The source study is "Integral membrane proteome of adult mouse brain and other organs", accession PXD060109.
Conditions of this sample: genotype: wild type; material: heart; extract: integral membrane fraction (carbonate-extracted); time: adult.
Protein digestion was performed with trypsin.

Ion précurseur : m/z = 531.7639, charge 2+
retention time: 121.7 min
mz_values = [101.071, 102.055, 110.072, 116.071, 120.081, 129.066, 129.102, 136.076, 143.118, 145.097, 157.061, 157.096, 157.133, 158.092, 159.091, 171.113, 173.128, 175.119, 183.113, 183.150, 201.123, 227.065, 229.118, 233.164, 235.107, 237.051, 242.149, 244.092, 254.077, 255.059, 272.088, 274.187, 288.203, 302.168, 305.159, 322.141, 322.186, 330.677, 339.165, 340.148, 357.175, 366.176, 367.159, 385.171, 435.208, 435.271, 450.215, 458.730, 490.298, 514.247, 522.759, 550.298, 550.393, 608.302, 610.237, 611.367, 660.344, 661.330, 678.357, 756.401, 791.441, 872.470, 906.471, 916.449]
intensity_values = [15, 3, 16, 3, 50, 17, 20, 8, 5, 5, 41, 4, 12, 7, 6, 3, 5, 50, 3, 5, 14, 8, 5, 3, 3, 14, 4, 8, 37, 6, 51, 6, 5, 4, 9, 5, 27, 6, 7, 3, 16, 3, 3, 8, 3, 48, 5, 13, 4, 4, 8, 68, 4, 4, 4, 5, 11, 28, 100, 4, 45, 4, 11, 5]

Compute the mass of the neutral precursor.
Mass (neutral) 1061.513 Da, computed as (m/z − 1.00728) × 2.

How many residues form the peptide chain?
A total of 8 residues.

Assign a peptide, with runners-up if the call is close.
[Formyl]-QDLQDLFR, high, 85%

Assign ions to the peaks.
| m/z | ion |
|---|---|
| 175.119 | y1 |
| 322.186 | y2 |
| 435.271 | y3 |
| 550.298 | y4 |
| 678.357 | y5 |
| 791.441 | y6 |
| 906.471 | y7 |
| 157.061 | b1 |
| 272.088 | b2 |
| 385.171 | b3 |
| 158.092 | y1-NH3 |
| 305.159 | y2-NH3 |
| 660.344 | y5-H2O |
| 661.330 | y5-NH3 |
| 330.677 | y5-H2O++ |
| 254.077 | b2-H2O |
| 255.059 | b2-NH3 |
| 367.159 | b3-H2O |
| 129.066 | a1 |
| 244.092 | a2 |
| 357.175 | a3 |
| 522.759 | p-H2O++ |
| 201.123 | internal DL-CO |
| 229.118 | internal DL |
| 242.149 | internal LQ |
| 101.071 | immonium Q |
| 120.081 | immonium F |

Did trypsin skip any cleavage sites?
None were missed.

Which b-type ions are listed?
b1, b2 and b3.

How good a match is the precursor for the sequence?
Error in ppm: -0.9 (calculated m/z 531.7644).